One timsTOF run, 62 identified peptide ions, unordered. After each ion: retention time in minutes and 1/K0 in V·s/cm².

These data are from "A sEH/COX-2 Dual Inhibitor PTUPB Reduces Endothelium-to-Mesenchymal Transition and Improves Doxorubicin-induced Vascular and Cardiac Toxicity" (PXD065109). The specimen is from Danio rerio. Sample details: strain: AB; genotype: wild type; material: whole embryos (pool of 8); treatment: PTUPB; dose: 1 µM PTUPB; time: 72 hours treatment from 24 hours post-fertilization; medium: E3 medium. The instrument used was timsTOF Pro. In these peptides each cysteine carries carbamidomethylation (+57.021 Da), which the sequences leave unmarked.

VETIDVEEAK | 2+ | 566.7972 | 27.9 min | 0.882
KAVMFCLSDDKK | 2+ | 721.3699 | 29.8 min | 0.968
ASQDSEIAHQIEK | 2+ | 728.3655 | 24.4 min | 1.017
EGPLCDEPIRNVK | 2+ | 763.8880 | 62.5 min | 1.009
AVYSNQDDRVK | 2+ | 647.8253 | 19.6 min | 0.919
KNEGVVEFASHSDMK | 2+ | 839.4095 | 28.1 min | 1.029
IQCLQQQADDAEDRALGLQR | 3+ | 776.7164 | 61.8 min | 0.940
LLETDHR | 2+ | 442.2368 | 18.8 min | 0.753
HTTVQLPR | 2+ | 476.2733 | 24.5 min | 0.806
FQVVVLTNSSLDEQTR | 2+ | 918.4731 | 61.7 min | 1.092
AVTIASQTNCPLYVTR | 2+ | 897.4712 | 55.0 min | 1.068
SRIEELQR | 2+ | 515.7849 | 60.1 min | 0.820
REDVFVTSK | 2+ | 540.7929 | 24.0 min | 0.829
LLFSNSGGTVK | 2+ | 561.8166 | 34.0 min | 0.850
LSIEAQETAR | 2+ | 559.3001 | 26.5 min | 0.842
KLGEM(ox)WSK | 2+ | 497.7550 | 63.0 min | 0.810
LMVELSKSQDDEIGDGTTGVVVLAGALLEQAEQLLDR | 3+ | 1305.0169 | 69.8 min | 1.138
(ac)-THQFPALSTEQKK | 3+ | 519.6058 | 62.7 min | 0.806
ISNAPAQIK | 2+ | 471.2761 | 22.5 min | 0.753
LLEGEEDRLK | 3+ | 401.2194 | 26.7 min | 0.723
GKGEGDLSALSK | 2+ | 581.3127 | 24.1 min | 0.864
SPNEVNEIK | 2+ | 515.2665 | 22.3 min | 0.825
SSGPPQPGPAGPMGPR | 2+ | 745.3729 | 42.0 min | 0.921
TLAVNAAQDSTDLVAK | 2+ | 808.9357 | 52.3 min | 1.043
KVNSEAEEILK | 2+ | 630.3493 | 27.6 min | 0.938
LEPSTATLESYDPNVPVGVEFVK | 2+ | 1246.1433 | 65.0 min | 1.262
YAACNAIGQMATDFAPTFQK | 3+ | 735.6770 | 66.3 min | 0.886
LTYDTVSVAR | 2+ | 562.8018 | 49.3 min | 0.845
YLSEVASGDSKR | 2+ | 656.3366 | 22.0 min | 0.943
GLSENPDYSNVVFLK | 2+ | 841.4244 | 62.1 min | 1.046
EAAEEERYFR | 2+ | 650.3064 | 25.3 min | 0.926
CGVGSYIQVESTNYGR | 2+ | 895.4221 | 53.4 min | 1.053
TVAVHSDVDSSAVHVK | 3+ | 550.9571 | 25.0 min | 0.825
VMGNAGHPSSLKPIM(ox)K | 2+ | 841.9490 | 24.2 min | 1.063
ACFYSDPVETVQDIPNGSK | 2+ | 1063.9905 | 55.5 min | 1.129
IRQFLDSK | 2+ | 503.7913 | 25.7 min | 0.833
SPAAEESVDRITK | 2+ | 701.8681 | 24.9 min | 0.972
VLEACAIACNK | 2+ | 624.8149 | 28.7 min | 0.889
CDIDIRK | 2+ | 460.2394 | 21.8 min | 0.775
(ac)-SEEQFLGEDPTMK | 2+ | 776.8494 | 42.4 min | 1.014
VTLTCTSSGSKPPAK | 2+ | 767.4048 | 21.9 min | 1.077
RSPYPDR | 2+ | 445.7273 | 17.3 min | 0.751
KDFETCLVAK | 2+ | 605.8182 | 28.8 min | 0.888
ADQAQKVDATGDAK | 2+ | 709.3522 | 17.3 min | 0.938
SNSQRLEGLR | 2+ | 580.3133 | 22.4 min | 0.875
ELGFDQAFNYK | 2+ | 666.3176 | 60.9 min | 0.938
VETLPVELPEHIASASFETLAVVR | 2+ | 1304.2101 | 68.3 min | 1.343
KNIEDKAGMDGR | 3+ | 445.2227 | 19.0 min | 0.734
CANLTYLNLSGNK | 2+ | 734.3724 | 56.7 min | 0.969
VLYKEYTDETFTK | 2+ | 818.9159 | 64.2 min | 1.062
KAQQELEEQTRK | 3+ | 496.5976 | 17.6 min | 0.768
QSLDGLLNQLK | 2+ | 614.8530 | 67.0 min | 0.900
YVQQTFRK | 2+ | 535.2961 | 20.4 min | 0.841
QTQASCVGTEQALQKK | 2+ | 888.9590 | 22.6 min | 1.159
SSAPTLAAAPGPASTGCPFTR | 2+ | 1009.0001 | 53.6 min | 1.117
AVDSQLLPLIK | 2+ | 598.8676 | 67.5 min | 0.875
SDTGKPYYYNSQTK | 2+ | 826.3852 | 22.0 min | 1.003
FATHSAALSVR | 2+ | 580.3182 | 26.5 min | 0.883
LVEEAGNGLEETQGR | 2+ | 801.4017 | 41.0 min | 0.985
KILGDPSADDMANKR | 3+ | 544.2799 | 25.0 min | 0.807
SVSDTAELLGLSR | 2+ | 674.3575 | 60.8 min | 0.925
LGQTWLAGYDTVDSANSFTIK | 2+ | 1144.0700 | 67.3 min | 1.244